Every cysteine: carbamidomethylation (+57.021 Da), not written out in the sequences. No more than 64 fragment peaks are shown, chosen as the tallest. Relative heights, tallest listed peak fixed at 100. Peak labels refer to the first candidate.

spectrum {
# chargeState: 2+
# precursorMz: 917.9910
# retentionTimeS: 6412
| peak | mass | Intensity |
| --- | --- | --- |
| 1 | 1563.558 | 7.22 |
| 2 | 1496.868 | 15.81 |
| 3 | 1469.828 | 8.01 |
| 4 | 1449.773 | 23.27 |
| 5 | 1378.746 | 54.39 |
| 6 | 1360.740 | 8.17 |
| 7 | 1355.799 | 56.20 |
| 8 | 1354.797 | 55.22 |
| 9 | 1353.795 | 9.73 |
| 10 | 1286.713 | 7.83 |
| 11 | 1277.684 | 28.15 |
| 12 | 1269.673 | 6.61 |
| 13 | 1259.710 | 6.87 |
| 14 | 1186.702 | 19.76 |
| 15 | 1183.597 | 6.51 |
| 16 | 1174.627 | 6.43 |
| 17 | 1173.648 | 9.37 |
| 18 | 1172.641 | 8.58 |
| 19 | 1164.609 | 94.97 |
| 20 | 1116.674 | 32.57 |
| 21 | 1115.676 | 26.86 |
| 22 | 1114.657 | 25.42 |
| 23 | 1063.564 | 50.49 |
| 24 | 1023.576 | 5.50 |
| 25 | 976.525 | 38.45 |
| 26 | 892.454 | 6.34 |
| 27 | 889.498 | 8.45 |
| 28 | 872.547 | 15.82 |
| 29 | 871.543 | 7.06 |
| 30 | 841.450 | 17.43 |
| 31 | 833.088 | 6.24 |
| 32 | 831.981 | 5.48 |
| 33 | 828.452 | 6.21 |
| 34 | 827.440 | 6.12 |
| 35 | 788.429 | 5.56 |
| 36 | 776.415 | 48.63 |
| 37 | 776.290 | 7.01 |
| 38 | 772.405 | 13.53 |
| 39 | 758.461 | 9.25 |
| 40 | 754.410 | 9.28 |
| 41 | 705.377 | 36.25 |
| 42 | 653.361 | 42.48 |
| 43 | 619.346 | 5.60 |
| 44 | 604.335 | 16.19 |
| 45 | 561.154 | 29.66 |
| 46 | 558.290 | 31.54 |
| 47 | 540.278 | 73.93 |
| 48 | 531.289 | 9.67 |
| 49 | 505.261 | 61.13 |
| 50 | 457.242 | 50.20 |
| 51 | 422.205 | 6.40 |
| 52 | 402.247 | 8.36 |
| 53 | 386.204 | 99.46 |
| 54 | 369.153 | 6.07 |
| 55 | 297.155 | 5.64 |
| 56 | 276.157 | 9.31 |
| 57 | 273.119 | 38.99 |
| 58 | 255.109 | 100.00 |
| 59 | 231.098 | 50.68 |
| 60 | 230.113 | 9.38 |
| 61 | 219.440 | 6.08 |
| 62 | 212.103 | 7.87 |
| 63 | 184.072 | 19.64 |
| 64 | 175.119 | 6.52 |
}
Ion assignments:
276.157 y2 +EK
505.261 y4 +TQ
604.335 y5 +V
705.377 y6 +T
776.415 y7 +A
889.498 y8 +L
976.525 y9 +S
1063.564 y10 +S
1164.609 y11 +T
1277.684 y12 +L
1378.746 y13 +T
1449.773 y14 +A
273.119 b2 +(carb)-TQ
386.204 b3 +L
457.242 b4 +A
558.290 b5 +T
772.405 b7 +LT
1360.740 y13-H2O
255.109 b2-H2O
540.278 b5-H2O
653.361 b6-H2O
754.410 b7-H2O
841.450 b8-H2O
212.103 int. TQ-H2O
230.113 int. TQ
Call: (carb)-TQLATLTSSLATVTQEK
Confidence: 0.99
Alternative assignments: none close
Modifications: carbamylation on the N-terminus | Theoretical neutral mass: 1833.9684 Da | Precursor error: -0.5 ppm | Explained intensity: 64% | Cleavages seen: 13 of 16 | Protein match: GRIP and coiled-coil domain-containing protein 1 (GCC1, Q96CN9) | Position in protein: 163-179 | Measured neutral mass: 1833.967 Da | Order not fixed by the main ion series: T1-Q2, T14-Q15, E16-K17

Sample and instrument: Derived from Homo sapiens. Sample details: strain: NB4; material: cells; medium: RPMI-1640; method: label-free nanoLC-MS/MS, Q Exactive, Top10 HCD. The digesting enzyme was trypsin. Fragmentation technique: HCD.